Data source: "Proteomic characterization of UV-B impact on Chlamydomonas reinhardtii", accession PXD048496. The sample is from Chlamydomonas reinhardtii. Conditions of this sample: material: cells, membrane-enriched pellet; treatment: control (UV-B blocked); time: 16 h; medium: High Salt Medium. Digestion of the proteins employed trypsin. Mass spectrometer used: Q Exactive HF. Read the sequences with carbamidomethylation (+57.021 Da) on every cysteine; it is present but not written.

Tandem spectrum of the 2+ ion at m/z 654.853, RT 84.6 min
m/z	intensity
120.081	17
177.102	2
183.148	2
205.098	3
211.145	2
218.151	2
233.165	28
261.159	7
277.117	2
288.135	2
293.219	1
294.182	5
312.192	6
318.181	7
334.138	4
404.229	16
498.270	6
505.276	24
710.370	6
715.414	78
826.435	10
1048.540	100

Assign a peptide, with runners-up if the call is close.
* FLGFEPITWAK	confident

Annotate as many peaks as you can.
120.081 is imm F | 177.102 is int GF-28 | 183.148 is int PI-28 | 205.098 is int GF | 211.145 is int PI | 218.151 is y2 | 233.165 is a2 | 261.159 is b2 | 277.117 is int FE | 288.135 is int TW | 294.182 is int PIT-18 | 312.192 is int PIT | 318.181 is b3 | 334.138 is int GFE | 404.229 is y3 | 498.270 is int PITW | 505.276 is y4 | 715.414 is y6 | 1048.540 is y9

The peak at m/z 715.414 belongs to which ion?
The ion y6 accounts for m/z 715.414: the last 6 residues (PITWAK), charge 1+.

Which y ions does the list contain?
y2, y3, y4, y6 and y9.

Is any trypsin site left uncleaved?
None present.

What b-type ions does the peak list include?
b2 and b3.